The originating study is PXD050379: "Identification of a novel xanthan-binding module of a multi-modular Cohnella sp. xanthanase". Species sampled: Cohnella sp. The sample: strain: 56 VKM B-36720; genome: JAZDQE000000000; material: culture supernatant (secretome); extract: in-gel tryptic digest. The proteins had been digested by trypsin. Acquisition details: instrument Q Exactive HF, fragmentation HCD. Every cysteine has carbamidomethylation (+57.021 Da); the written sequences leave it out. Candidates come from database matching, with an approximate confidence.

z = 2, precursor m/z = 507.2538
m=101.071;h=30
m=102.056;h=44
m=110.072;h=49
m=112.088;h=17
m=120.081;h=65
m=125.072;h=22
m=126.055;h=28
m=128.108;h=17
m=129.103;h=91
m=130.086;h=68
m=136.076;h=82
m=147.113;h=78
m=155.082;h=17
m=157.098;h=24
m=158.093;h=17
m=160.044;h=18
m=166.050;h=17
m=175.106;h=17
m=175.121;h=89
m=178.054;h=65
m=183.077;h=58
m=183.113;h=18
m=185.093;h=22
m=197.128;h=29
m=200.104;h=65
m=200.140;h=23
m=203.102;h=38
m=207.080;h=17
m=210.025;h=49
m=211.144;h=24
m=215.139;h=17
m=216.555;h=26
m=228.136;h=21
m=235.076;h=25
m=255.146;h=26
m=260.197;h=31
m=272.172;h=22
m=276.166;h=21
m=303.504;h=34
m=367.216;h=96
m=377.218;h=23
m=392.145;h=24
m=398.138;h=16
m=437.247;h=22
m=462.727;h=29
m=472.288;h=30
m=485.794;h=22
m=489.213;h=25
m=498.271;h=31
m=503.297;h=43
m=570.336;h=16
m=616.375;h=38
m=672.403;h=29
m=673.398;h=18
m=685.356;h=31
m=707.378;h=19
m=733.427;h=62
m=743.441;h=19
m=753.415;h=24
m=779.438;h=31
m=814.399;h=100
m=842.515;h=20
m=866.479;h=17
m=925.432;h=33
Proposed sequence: M(ox)SYLNITR
Estimated confidence: 0.90
Runners-up: none close
Modifications: oxidation on M1
Elemental formula: C43H72N12O14S
Monoisotopic mass: 1012.5012 Da
Explained intensity: 18%
Precursor neutral mass: 1012.493 Da
Order not shown by the fragments: N5-I6
Fragment assignments: y1 = 175.121, imm Y = 136.076, y4 = 503.297, y5 = 616.375, y6 = 779.438, b2 = 235.076, y2 = 276.166, y7 = 866.479, a2 = 207.080, imm R-NH3 = 112.088, y1-NH3 = 158.093, b3 = 398.138